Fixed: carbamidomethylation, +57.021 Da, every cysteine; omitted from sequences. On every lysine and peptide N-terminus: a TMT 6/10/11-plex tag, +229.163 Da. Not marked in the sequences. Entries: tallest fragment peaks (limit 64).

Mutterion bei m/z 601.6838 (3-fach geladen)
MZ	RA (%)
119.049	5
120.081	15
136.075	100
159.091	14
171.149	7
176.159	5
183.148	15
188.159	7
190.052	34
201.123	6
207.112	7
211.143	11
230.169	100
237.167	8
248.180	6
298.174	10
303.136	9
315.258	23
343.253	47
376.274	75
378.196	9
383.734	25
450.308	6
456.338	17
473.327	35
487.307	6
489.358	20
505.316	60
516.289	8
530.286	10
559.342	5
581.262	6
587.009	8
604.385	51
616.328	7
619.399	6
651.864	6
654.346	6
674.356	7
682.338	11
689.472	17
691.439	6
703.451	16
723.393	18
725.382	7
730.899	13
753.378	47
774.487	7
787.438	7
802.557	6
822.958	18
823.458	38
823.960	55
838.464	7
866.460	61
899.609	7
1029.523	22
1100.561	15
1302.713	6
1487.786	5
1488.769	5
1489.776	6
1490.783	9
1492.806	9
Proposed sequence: LLYAFAEATVPK with a sodium ion in place of a proton (+21.982 Da); the site is not settled
Estimated confidence: 30%
Also possible: none
Observed mass: 1802.030 Da
Annotated peaks: 230.169 [intact tag], 136.075 [imm Y], 376.274 [y1], 343.253 [b1], 473.327 [y2], 315.258 [a1], 456.338 [b2], 120.081 [imm F], 730.899 [y11(2+)], 298.174 [TVP internal], 237.167 [y2(2+)], 674.356 [y10(2+)], 619.399 [b3]

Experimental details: The sample was sourced from Mus musculus. Affinity purification of biotin-tagged PI3K p110δ from primary mouse CD4+ T cells, compared with control purifications from BirA-only mice, identifies the p110δ interactome. Purifications from unstimulated and TCR-stimulated cells were compared, and the interactome of naïve CD4+ T cells was compared with that of IL-2-expanded T cell blasts. Three independent experiments were TMT10plex-labelled and pooled. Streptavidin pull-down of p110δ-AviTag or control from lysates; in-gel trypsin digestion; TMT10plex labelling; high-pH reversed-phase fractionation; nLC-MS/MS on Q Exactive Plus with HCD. Conditions of this sample: material: CD4+ T cell blasts; extract: streptavidin affinity purification; mixed: p110δ-AviTag vs control pull-down, unstimulated vs TCR-stimulated. The digestion used trypsin. Which instrument and fragmentation? Q Exactive Plus and HCD.